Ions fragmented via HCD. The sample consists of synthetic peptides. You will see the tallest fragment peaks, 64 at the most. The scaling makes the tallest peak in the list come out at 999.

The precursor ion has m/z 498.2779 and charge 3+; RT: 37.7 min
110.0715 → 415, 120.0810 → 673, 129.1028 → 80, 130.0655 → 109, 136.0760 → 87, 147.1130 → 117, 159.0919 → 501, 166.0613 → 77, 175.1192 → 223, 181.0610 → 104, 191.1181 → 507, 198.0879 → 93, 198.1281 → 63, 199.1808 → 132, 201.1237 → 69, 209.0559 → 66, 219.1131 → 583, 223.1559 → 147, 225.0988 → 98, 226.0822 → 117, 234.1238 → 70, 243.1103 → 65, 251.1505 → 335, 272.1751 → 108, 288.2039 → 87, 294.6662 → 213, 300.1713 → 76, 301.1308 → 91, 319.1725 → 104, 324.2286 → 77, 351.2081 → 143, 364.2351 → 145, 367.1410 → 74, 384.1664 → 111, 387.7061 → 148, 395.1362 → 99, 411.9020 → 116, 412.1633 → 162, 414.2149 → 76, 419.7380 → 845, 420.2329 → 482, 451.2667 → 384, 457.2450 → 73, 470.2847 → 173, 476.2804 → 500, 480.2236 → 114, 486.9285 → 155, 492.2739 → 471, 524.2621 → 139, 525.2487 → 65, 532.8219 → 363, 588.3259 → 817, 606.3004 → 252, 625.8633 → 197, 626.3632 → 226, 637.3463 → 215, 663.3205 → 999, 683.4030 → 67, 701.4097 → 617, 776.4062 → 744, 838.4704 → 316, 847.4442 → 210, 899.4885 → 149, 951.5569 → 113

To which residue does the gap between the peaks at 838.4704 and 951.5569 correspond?
For a gap of 113.0865, the match is leucine or isoleucine (L/I), with residue mass 113.0841.

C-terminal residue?
Residue: arginine (R).

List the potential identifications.
QNWLIHLHYIR
Conf.: high

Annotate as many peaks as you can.
m/z 110.0715: immonium H
m/z 136.0760: immonium Y
m/z 159.0919: immonium W
m/z 175.1192: y1
m/z 223.1559: int(IH-CO)
m/z 225.0988: b2-H2O
m/z 226.0822: b2-NH3
m/z 243.1103: b2
m/z 251.1505: int(IH)
m/z 272.1751: int(WL-CO)
m/z 288.2039: y2
m/z 294.6662: y4²⁺
m/z 300.1713: int(WL)
m/z 301.1308: int(NW)
m/z 351.2081: y5²⁺
m/z 364.2351: int(LIH)
m/z 387.7061: b6-H2O²⁺
m/z 412.1633: b3-NH3
m/z 414.2149: int(NWL)
m/z 419.7380: y6²⁺
m/z 451.2667: y3
m/z 476.2804: y7²⁺
m/z 492.2739: prec-H2O³⁺
m/z 524.2621: b4-H2O
m/z 525.2487: b4-NH3
m/z 532.8219: y8²⁺
m/z 588.3259: y4
m/z 625.8633: y9²⁺
m/z 626.3632: y9²⁺ isotope
m/z 637.3463: b5-H2O
m/z 701.4097: y5
m/z 838.4704: y6
m/z 951.5569: y7

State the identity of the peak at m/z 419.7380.
That's y6²⁺ at m/z 419.7380, in other words the last 6 residues (HLHYIR), charge 2+.

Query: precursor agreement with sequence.
Calculated m/z: 498.2772; error: +1.3 ppm.

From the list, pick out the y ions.
y1, y2, y3, y4, y5, y6, y7, y8 and y9.